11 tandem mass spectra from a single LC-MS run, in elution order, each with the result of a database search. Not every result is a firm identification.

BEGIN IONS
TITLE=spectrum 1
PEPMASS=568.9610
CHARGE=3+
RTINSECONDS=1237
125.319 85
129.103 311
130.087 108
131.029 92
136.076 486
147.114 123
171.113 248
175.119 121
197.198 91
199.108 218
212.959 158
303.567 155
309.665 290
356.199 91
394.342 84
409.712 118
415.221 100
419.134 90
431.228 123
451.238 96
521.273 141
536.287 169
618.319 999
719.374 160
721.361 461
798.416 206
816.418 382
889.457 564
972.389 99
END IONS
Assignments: internal PT-CO 171.113 | y1 175.119 | internal PT 199.108 | y6(2+) 309.665 | b9(2+) 409.712 | y5 521.273 | b5 536.287 | y6 618.319 | y7 719.374 | b8 721.361 | y8-H2O 798.416 | y8 816.418 | b10 889.457
Candidates, best first:
  LSTHPAGGPAPTPSTGTR (0.90)
Modified residues: none; Theoretical neutral mass: 1703.8591 Da; Intensity explained: 64%; Organism: Bos taurus

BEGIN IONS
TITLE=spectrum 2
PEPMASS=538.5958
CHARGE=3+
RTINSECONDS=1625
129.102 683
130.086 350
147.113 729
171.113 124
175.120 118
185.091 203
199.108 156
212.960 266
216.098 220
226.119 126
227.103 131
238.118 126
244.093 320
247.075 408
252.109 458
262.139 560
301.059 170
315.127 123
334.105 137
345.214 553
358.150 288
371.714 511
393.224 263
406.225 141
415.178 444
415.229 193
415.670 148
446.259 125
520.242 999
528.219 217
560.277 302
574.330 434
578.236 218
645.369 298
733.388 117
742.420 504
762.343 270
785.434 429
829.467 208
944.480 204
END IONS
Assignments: -
Candidates, best first: unknown

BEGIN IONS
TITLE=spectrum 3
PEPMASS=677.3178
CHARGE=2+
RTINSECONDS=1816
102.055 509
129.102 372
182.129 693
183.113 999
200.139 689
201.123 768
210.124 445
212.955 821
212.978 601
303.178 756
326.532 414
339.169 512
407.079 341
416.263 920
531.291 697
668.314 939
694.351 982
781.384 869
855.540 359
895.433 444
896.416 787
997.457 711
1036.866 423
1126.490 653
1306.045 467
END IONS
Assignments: imm. E 102.055 | a2 200.139 | b2-H2O 210.124 | y2 303.178 | b3-H2O 339.169 | y3 416.263 | y4 531.291 | precursor-H2O(2+) 668.314 | y5 694.351 | y6 781.384 | y7 896.416 | y8 997.457 | y9 1126.490
Candidates, best first:
  QVETN(+0.98)SYDIQR (0.98)
Modified residues: deamidation on N5; Theoretical neutral mass: 1352.6208 Da; Intensity explained: 59%; Organism: Bos taurus

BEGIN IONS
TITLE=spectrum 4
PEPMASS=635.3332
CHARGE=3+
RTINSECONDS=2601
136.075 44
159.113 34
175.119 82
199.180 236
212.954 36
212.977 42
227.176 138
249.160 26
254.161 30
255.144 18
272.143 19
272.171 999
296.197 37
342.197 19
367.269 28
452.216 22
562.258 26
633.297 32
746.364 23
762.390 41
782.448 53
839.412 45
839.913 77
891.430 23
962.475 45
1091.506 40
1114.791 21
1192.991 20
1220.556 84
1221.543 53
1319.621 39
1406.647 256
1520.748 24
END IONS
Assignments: y1 175.119 | a2 199.180 | b2 227.176 | y2-H2O 254.161 | y2-NH3 255.144 | y2 272.171 | b3-H2O 296.197 | internal PPAAD 452.216 | y14(2+) 746.364 | y16(2+) 839.412 | y16(2+) M+1 839.913
Candidates, best first:
  LLSVEEAEGPRPPAADPR (0.30)
  DASMGETVC(+71.04)TIVKPKPR picked at isotope +1 (0.15)
More than one peptide fits the precursor and some of the fragments.

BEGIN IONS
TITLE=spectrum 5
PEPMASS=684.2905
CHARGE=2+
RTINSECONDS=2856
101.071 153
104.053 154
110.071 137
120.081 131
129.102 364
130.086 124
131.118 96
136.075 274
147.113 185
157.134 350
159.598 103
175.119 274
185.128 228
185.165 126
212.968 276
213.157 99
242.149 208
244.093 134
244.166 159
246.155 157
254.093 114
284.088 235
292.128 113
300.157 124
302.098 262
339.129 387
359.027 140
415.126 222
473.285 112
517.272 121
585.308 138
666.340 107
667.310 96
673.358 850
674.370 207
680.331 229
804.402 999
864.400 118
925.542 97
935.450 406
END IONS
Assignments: imm. Q 101.071 | imm. M 104.053 | y1 175.119 | y2 246.155 | b3-H2O 284.088 | b3 302.098 | b4-H2O 415.126 | y4 473.285 | y6 673.358 | y7 804.402 | y8 935.450
Candidates, best first:
  EGDMMMGE(+14.02)QVAR (0.85)
Modified residues: methylation on E8; Theoretical neutral mass: 1366.5679 Da; Intensity explained: 43%; Organism: Bos taurus

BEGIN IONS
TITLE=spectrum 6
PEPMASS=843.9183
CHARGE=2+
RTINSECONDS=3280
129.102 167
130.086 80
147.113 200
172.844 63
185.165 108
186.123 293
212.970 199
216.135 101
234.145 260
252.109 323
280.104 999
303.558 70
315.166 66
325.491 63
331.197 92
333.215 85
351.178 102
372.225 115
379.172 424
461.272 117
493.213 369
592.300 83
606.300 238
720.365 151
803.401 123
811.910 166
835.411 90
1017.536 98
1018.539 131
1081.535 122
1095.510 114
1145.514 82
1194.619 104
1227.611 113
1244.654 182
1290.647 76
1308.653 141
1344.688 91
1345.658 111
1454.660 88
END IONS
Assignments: y1-H2O 129.102 | y1-NH3 130.086 | y1 147.113 | y2-H2O 216.135 | y2 234.145 | a3 252.109 | b3 280.104 | internal QVS 315.166 | y3 333.215 | a4 351.178 | b4 379.172 | y4 461.272 | b5 493.213 | b6 606.300 | y7 720.365 | precursor-NH3(2+) 835.411 | y10-CH4SO 1017.536 | y10 1081.535 | b11 1095.510 | y11 1194.619 | y12-H2O 1290.647 | y12 1308.653
Candidates, best first:
  (+27.99)-GGHVNLTM(+15.99)LGAMQVSK (0.90)
Modified residues: formylation on the N-terminus and oxidation on M8; Theoretical neutral mass: 1685.8229 Da; Intensity explained: 67%; Organism: Bos taurus

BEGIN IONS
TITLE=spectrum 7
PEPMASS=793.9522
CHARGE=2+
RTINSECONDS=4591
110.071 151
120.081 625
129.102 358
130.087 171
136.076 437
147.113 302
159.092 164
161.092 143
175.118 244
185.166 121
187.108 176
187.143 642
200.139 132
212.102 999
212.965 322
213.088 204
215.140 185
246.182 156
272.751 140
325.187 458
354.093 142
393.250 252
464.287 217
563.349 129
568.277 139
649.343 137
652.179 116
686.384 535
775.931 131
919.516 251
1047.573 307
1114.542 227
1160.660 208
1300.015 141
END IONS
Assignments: imm. F 120.081 | y1-H2O 129.102 | y1-NH3 130.087 | y1 147.113 | a2 187.143 | internal PN 212.102 | b2 215.140 | y2 246.182 | internal LPN 325.187 | y3 393.250 | y4 464.287 | y5 563.349 | y12(2+) 686.384 | y8 919.516 | y9 1047.573 | y10 1160.660
Candidates, best first:
  TLPNIQDIQVAFVK picked at isotope +1 (0.99)
Modified residues: none; Theoretical neutral mass: 1584.8875 Da; Intensity explained: 64%; Organism: Bos taurus

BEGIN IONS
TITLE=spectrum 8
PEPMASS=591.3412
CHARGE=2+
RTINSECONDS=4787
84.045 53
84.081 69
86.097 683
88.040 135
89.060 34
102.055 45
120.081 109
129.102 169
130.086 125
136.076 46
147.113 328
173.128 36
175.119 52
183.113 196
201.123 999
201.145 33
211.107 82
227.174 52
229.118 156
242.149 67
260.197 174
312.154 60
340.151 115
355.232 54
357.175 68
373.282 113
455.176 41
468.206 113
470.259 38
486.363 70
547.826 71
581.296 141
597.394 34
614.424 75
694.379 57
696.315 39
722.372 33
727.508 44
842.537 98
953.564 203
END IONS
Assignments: imm. Q-NH3 84.045 | imm. K-NH3 84.081 | imm. L/I 86.097 | a1 88.040 | y1-H2O 129.102 | y1-NH3 130.086 | y1 147.113 | a2 201.123 | b2-H2O 211.107 | internal IL 227.174 | b2 229.118 | internal LQ 242.149 | y2 260.197 | a3 312.154 | b3 340.151 | internal LQI 355.232 | internal DLQ 357.175 | y3 373.282 | b4 455.176 | internal E(-18.01)DLQ 468.206 | internal DLQI 470.259 | y4 486.363 | y5-NH3 597.394 | y5 614.424 | b6 696.315 | y6 727.508 | y7 842.537 | y8 953.564
Candidates, best first:
  DLE(-18.01)DLQILIK (0.85)
Modified residues: dehydration on E3; Theoretical neutral mass: 1180.6703 Da; Intensity explained: 83%; Organism: Bos taurus

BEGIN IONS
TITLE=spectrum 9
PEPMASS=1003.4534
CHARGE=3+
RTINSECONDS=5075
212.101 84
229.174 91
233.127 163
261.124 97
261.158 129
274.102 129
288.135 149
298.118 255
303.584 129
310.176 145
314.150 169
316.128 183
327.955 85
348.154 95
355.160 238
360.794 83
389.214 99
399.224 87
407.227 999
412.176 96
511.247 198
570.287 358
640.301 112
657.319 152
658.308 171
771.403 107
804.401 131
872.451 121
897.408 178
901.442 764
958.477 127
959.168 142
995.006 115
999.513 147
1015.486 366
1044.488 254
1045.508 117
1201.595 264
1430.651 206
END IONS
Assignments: internal NP 212.101 | internal YP-CO 233.127 | internal YP 261.124 | internal FL 261.158 | internal TGD 274.102 | a2 288.135 | b2-H2O 298.118 | y2 310.176 | b2 316.128 | internal SYP 348.154 | internal PGAE 355.160 | y3-H2O 389.214 | y3 407.227 | internal PGAEGV 511.247 | y4 570.287 | y5-NH3 640.301 | y5 657.319 | b9 897.408 | y7 901.442 | y8 1015.486 | b14 1430.651
Candidates, best first:
  EWAPGAEGVFLTGDFNDWNPFSYPYK picked at isotope +1 (0.45)
  EWAPGAEGVFLTGDFN(+0.98)DWNPFSYPYK (0.45)
A deamidated peptide is hard to tell from a heavier isotope of the unmodified one.

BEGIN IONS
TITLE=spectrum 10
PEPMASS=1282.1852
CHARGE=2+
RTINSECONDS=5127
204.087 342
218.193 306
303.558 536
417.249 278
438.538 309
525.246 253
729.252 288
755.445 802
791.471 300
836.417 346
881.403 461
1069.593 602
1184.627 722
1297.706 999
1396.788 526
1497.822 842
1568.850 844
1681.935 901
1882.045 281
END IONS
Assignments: y3 417.249 | y7 755.445 | b8 881.403 | y10 1069.593 | y11 1184.627 | y12 1297.706 | y13 1396.788 | y14 1497.822 | y15 1568.850 | y16 1681.935 | y18 1882.045
Candidates, best first:
  LDTM(+15.99)GFTVLATVLDLNSPGALELR picked at isotope +1 (0.90)
Modified residues: oxidation on M4; Theoretical neutral mass: 2561.3411 Da; Intensity explained: 73%; Organism: Bos taurus

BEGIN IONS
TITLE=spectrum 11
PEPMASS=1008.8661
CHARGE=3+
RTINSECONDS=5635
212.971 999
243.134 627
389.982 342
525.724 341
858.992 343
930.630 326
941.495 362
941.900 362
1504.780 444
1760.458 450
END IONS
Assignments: b2 243.134 | y12 1504.780
Candidates, best first:
  LEELQQKVSYKGDPIVQHRPMLEER picked at isotope +2 (0.60)

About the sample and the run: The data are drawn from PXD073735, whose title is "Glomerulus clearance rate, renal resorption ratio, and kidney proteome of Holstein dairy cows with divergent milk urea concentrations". Organism: Bos taurus. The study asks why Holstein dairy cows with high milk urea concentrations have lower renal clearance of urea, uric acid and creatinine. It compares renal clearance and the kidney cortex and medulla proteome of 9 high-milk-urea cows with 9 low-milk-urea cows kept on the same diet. The sample: strain: German Holstein; material: kidney cortex and medulla; medium: total mixed ration, 15% crude protein. The digesting enzyme was trypsin. The data come from Q Exactive HF.